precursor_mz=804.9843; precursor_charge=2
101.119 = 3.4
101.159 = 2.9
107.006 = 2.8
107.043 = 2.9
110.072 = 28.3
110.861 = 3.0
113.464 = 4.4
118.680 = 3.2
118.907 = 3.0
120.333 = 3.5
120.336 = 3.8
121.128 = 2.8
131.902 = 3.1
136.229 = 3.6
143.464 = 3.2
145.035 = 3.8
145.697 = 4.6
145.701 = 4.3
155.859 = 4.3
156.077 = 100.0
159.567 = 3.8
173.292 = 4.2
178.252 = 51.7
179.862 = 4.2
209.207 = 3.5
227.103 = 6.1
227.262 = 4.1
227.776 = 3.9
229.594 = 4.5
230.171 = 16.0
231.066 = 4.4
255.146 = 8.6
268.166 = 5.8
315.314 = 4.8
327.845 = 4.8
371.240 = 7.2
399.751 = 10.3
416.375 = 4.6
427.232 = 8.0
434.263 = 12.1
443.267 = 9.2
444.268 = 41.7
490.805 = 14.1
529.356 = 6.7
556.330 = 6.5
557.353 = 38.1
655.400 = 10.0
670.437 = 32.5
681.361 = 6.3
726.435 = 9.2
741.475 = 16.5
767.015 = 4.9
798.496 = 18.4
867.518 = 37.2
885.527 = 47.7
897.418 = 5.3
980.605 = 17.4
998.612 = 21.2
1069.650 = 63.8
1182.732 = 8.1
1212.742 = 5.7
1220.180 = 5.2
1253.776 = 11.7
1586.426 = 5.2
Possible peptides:
#1 (+229.16)-VDIIAGSLAIATVH (secure, 99%)
Chemical formula: C70[13C]4H126N17[15N]O21 | Calculated mass: 1607.9449 Da | Bond coverage: 12 of 13 | From protein: DUF3842 family protein (Dhaf_3632, B8FQW2) | Species: Desulfitobacterium hafniense | Measured neutral mass: 1607.954 Da | Order not fixed by the main ion series: V1-D2
Fragment assignments:
101.119 = 3.4 (?)
101.159 = 2.9 (?)
107.006 = 2.8 (?)
107.043 = 2.9 (?)
110.072 = 28.3 (imm H)
110.861 = 3.0 (?)
113.464 = 4.4 (?)
118.680 = 3.2 (?)
118.907 = 3.0 (?)
120.333 = 3.5 (?)
120.336 = 3.8 (?)
121.128 = 2.8 (?)
131.902 = 3.1 (?)
136.229 = 3.6 (?)
143.464 = 3.2 (?)
145.035 = 3.8 (?)
145.697 = 4.6 (?)
145.701 = 4.3 (?)
155.859 = 4.3 (?)
156.077 = 100.0 (y(1))
159.567 = 3.8 (?)
173.292 = 4.2 (?)
178.252 = 51.7 (?)
179.862 = 4.2 (?)
209.207 = 3.5 (?)
227.103 = 6.1 (?)
227.262 = 4.1 (?)
227.776 = 3.9 (?)
229.594 = 4.5 (?)
230.171 = 16.0 (cleaved tag)
231.066 = 4.4 (?)
255.146 = 8.6 (y(2))
268.166 = 5.8 (?)
315.314 = 4.8 (?)
327.845 = 4.8 (?)
371.240 = 7.2 (?)
399.751 = 10.3 (?)
416.375 = 4.6 (?)
427.232 = 8.0 (y(4))
434.263 = 12.1 (?)
443.267 = 9.2 (?)
444.268 = 41.7 (b(2))
490.805 = 14.1 (?)
529.356 = 6.7 (a(3))
556.330 = 6.5 (?)
557.353 = 38.1 (b(3))
655.400 = 10.0 (?)
670.437 = 32.5 (b(4))
681.361 = 6.3 (?)
726.435 = 9.2 (?)
741.475 = 16.5 (b(5))
767.015 = 4.9 (?)
798.496 = 18.4 (b(6))
867.518 = 37.2 (b(7)-H2O)
885.527 = 47.7 (b(7))
897.418 = 5.3 (?)
980.605 = 17.4 (b(8)-H2O)
998.612 = 21.2 (b(8))
1069.650 = 63.8 (b(9))
1182.732 = 8.1 (b(10))
1212.742 = 5.7 (?)
1220.180 = 5.2 (?)
1253.776 = 11.7 (b(11))
1586.426 = 5.2 (?)

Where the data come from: Sample: Desulfitobacterium hafniense DCB-2. The sample: strain: DCB-2; material: cells; extract: OFF-Gel peptide fraction; fraction: 05. Peptides were generated by digestion with trypsin. The mass spectrometer used was Orbitrap Fusion Lumos, with HCD as the fragmentation method.